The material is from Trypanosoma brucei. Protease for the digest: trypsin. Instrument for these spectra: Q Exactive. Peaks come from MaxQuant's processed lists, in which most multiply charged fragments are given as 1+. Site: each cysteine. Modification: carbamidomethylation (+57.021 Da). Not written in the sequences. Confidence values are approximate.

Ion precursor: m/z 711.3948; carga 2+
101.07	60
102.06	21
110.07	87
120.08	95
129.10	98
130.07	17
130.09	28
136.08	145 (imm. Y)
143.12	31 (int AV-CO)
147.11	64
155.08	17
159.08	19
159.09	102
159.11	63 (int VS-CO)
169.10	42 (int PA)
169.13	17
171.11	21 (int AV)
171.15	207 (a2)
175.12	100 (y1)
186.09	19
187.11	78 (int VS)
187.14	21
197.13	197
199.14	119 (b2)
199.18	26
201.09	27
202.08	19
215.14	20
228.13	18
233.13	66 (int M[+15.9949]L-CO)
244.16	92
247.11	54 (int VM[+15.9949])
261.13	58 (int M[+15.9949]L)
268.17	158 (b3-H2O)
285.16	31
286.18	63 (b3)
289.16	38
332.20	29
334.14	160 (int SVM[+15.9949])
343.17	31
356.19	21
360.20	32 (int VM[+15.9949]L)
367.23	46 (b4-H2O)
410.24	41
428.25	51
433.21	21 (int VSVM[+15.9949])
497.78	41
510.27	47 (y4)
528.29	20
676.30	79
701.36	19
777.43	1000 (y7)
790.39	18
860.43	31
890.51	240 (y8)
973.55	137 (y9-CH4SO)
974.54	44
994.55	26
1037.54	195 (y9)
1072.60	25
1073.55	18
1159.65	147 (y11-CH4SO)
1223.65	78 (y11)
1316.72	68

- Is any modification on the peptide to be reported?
  Yes. The peptide carries the following: oxidation on M5.

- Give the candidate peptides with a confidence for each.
  VVSVM[+15.9949]LPAVYTAR
ID confidence: high, 99%

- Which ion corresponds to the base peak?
  The signal at m/z 777.43 is annotated y7: the last 7 residues (PAVYTAR), charge 1+.

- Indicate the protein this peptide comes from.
  Guide RNA binding protein (Tb11.01.4860, Q382K8), residues 121 to 133.

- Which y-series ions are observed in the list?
  y1, y4, y7, y8, y9 and y11.

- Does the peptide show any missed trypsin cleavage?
  No, none.